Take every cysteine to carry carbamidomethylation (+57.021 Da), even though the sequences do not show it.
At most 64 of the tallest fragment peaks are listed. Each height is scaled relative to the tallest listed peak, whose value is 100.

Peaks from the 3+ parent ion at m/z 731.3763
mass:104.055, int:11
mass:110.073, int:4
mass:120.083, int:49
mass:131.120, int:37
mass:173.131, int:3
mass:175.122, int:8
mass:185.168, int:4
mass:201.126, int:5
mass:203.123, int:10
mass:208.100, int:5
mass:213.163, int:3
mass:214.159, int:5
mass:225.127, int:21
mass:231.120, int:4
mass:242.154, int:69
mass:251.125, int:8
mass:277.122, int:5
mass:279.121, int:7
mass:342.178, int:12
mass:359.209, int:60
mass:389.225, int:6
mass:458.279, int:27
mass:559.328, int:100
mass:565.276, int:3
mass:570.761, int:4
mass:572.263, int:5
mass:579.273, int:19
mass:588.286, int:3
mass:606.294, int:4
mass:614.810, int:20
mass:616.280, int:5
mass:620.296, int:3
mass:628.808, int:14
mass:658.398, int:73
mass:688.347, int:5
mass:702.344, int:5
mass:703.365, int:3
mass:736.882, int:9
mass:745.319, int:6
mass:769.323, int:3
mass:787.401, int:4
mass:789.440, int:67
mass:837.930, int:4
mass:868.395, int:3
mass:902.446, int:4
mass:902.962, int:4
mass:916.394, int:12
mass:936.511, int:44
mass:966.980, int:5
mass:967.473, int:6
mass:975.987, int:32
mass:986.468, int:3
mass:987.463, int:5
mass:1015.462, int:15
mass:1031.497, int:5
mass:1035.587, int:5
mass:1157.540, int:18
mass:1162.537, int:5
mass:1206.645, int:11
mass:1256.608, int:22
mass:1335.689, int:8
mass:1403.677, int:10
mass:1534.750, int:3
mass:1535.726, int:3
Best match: LQFETTHEGNVFMVTVPSR
Est. probability: 99%
Mass error: +15.4 ppm
Matched intensity: 83%
Species: Brochothrix thermosphacta
Peak labels:
- immonium M, 104.055
- immonium H, 110.073
- immonium F, 120.083
- int(VT-CO), 173.131
- y1, 175.122
- int(VT), 201.126
- int(MV-CO), 203.123
- a2, 214.159
- b2-NH3, 225.127
- int(MV), 231.120
- b2, 242.154
- int(FM-CO), 251.125
- int(FE), 277.122
- int(FM), 279.121
- y3-NH3, 342.178
- y3, 359.209
- b3, 389.225
- y4, 458.279
- y5, 559.328
- b10-NH3++, 570.761
- b10++, 579.273
- b11-NH3++, 620.296
- b11++, 628.808
- y6, 658.398
- b12++, 702.344
- y13++, 736.882
- y14++, 787.401
- y7, 789.440
- y15++, 837.930
- y16++, 902.446
- y8, 936.511
- y17-H2O++, 966.980
- y17-NH3++, 967.473
- y17++, 975.987
- b8, 986.468
- y18-NH3++, 1031.497
- y9, 1035.587
- b10, 1157.540
- y11, 1206.645
- b11, 1256.608
- y12, 1335.689
- b12, 1403.677

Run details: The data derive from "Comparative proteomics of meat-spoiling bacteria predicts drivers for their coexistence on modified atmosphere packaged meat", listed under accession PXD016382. Conditions of this sample: material: bacterial cells; medium: meat simulation medium; time: exponential growth phase. Proteins were subjected to digestion with trypsin. How were the spectra acquired? On Q Exactive HF-X, using HCD.